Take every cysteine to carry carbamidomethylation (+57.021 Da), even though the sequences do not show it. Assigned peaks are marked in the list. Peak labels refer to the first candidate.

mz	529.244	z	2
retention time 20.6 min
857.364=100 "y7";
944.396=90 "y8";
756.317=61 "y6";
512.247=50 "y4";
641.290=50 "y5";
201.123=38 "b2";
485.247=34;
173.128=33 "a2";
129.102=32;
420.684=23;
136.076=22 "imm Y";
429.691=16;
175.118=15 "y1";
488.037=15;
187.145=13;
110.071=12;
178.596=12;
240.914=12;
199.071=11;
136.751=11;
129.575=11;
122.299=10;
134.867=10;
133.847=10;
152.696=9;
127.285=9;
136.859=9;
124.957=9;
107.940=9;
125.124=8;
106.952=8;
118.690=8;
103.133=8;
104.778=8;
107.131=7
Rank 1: LSTDESYSR, near certain, 99%
Modified residues: none; Calculated mass: 1056.4724 Da; Matched intensity: 59%; Backbone bonds with an ion: 6 of 8; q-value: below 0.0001; Protein's organism: Flavobacterium johnsoniae; Neutral mass: 1056.473 Da; Stretches of unproven order: S6-S8

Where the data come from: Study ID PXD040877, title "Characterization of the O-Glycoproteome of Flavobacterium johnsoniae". Sample: Flavobacterium johnsoniae UW101. Sample conditions: strain: UW101; extract: SDS-PAGE gel bands, trypsin digest. Digestion was done with trypsin. Which instrument? Orbitrap Fusion Lumos.